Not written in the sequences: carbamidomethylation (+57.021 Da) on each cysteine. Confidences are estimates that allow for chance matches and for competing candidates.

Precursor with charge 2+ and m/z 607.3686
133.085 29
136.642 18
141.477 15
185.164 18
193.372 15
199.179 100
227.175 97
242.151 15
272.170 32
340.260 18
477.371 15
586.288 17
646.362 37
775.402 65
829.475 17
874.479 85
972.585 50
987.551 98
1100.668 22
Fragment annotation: 272.170 (y2), 646.362 (y5), 775.402 (y6), 874.479 (y7), 987.551 (y8), 227.175 (b2), 340.260 (b3), 829.475 (b7), 199.179 (a2)
Peptide: LLIVENFIPR (very strong, 99%)
PTMs: none; Monoisotopic mass: 1212.7230 Da; Share of listed intensity explained: 72%; Backbone bonds with an ion: 6 of 9; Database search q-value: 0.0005; Observed mass: 1212.723 Da

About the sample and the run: The origin of the sample is Caenorhabditis elegans. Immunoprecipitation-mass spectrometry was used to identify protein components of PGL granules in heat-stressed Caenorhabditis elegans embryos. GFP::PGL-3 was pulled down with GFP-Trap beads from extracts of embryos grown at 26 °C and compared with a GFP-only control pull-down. Recorded for this sample: material: embryos; treatment: heat stress (26 °C); extract: GFP-Trap immunoprecipitation. Enzyme: trypsin. Note that the data were acquired on Orbitrap Exploris 480 with HCD fragmentation.